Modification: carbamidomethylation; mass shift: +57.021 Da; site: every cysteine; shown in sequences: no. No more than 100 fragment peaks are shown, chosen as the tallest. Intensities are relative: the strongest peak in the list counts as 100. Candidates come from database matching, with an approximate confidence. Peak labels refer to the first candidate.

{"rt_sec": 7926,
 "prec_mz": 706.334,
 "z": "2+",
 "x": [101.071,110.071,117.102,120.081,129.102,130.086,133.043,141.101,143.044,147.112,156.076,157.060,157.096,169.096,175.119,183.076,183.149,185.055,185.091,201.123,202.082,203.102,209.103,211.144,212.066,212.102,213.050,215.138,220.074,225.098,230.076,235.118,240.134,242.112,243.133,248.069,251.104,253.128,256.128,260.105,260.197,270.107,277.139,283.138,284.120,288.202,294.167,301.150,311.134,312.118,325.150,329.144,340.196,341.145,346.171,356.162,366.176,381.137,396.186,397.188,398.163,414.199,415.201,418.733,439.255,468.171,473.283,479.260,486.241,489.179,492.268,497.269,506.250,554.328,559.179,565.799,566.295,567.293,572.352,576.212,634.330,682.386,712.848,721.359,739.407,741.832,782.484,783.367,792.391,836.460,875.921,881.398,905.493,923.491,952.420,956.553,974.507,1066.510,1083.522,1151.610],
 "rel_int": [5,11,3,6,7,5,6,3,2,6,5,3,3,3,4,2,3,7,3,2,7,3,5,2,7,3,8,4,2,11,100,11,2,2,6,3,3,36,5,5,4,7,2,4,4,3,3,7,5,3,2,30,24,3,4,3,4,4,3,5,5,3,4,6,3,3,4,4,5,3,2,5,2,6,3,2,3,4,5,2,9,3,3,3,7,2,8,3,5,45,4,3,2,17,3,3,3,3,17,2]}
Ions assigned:
imm H 110.071
imm C(cam) 133.043
int(SP-28) 157.096
int(SP) 185.091
a2 202.082
int(HA) 209.103
b2-18 212.066
int(PGG) 212.102
b2-17 213.050
int(TI) 215.138
int(CS-28) 220.074
b2 230.076
int(SPG) 242.112
int(CS) 248.069
int(VC) 260.105
int(PGGA) 283.138
a3 301.150
b3-18 311.134
b3-17 312.118
b3 329.144
y3 340.196
y9^2 418.733
b4 489.179
int(PGGATI) 497.269
y5 554.328
b5-17 559.179
b5 576.212
y7 682.386
y8 739.407
y9 836.460
y10 923.491
y11 1083.522
Best match: DNVCSPGGATIHAL
Confidence in the match: very high, 99%
Not ruled out: none
Monoisotopic mass: 1410.6562 Da | From protein: Pyrroline-5-carboxylate reductase 2 (PYCR2, Q96C36) | Protein positions: 229-242 | Order taken from the database: D1-N2, G8-A9, T10-I11, H12-L14
Likely also present: SHPSSYTTHPQMQQASVSSPIVAGGLR, 4+, precursor 706.60. Ions: y1 175.119, b2 225.098, y2 288.202, y5 473.283, y6 572.352, y8 782.484, y10 956.553

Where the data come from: The analysed material came from Homo sapiens. Sample conditions: strain: K562; treatment: none (nuclear proteome); extract: nuclear extract, FASP digest; method: label-free, SAX fractionation; fraction: SAX pH 11. Precursor fragmentation: HCD.